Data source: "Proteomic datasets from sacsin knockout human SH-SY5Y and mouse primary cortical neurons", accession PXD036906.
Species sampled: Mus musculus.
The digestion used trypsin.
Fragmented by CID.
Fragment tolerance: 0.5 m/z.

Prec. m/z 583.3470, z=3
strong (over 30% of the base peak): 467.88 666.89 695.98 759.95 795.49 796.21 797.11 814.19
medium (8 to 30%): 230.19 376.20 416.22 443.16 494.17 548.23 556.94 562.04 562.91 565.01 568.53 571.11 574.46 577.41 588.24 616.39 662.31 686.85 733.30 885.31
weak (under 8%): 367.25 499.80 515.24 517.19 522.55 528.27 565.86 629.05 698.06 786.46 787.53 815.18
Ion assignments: [(376.20, "y1"), (467.88, "y6++"), (616.39, "y9++"), (666.89, "y10++"), (416.22, "b1"), (517.19, "b2"), (588.24, "b3"), (885.31, "b6"), (443.16, "b6++"), (499.80, "b7++"), (686.85, "b10++"), (515.24, "y2-NH3"), (662.31, "y3-NH3"), (733.30, "y4-NH3"), (577.41, "p-H2O+++")]
Best candidate: [TMT6plex]-WTAPEAIAFRK[TMT6plex]
Conf.: 99%
Lower-ranked matches: none
Formula: C77[13C]8H132N18[15N]2O19
Calculated mass: 1747.0187 Da
Mass error: +0.3 ppm
Intensity explained: 37%
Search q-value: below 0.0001
Observed mass: 1747.019 Da
Order not fixed by the main ion series: P4-E5, A8-R10